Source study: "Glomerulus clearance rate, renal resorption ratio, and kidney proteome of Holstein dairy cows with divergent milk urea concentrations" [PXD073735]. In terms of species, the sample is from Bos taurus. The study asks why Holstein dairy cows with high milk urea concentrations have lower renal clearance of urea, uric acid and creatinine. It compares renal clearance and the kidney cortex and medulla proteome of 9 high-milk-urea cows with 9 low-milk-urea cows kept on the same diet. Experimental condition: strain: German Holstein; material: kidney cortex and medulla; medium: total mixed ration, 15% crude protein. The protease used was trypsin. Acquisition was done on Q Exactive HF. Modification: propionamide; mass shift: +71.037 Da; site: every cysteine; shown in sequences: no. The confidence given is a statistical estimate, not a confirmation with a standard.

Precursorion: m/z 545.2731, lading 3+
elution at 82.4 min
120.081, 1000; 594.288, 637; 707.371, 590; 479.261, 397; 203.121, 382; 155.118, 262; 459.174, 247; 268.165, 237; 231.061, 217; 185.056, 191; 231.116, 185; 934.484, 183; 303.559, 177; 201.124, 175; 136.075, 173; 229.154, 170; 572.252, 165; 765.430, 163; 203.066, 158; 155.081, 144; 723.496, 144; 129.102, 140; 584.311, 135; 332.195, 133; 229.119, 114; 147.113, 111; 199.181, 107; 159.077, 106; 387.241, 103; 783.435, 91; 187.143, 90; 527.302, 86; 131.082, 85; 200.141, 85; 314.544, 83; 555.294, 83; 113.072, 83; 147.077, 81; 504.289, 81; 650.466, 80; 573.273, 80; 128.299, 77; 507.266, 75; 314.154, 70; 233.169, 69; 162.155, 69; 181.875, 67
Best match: DDLDLQNLIDFGQK
Estimated confidence: confident, 99%
Close rivals: none in contention
Calculated mass: 1632.7995 Da | Bonds covered: 8 of 13 | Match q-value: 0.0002 | Order taken from the database: L3-D4, Q6-L8, G12-Q13
Peak annotations: 120.081 -> immonium F, 129.102 -> y1-H2O, 147.113 -> y1, 201.124 -> int(DL-CO), 203.066 -> a2, 229.119 -> int(DL), 231.061 -> b2, 332.195 -> y3, 459.174 -> b4, 479.261 -> y4, 572.252 -> b5, 594.288 -> y5, 707.371 -> y6